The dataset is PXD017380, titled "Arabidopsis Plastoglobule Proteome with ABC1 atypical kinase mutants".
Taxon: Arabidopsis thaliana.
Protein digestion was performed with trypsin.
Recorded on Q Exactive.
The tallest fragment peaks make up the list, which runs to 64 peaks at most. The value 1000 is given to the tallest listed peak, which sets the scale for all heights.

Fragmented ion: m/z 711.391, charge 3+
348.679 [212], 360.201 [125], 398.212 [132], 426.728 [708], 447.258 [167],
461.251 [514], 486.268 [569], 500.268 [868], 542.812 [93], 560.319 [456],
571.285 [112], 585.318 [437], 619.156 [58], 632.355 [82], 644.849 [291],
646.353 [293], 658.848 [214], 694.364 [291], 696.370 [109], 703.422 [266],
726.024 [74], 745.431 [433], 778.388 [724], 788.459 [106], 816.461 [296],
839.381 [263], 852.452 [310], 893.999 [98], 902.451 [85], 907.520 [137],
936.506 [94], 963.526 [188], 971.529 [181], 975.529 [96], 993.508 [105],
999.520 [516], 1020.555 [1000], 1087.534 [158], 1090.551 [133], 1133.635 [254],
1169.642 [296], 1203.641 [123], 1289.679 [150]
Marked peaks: 447.26 = y5; 646.35 = y7 +QA; 745.43 = y8 +V; 816.46 = y9 +A; 963.53 = y10 +F; 1020.56 = y11 +G; 1133.64 = y12 +L; 696.37 = b6; 348.68 = b6 2+; 398.21 = b7 2+ +V; 852.45 = b8 +G; 426.73 = b8 2+; 999.52 = b9 +F; 500.27 = b9 2+; 1169.64 = b11 +LG; 585.32 = b11 2+; 658.85 = b12 2+ +F; 694.36 = b13 2+ +A; 993.51 = b20 2+; 778.39 = b7-NH3; 788.46 = b8-CH4SO; 971.53 = a9
Interpretation: HARLAM[Oxidation]VGFLGFAVQAAATGK (confidence 99%)
Molecular formula: C96H154N28O25S
Calculated monoisotopic mass: 2131.1361 Da
Explained intensity: 66%
Cleavages seen: 11 of 20
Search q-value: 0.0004
Precursor neutral mass: 2131.151 Da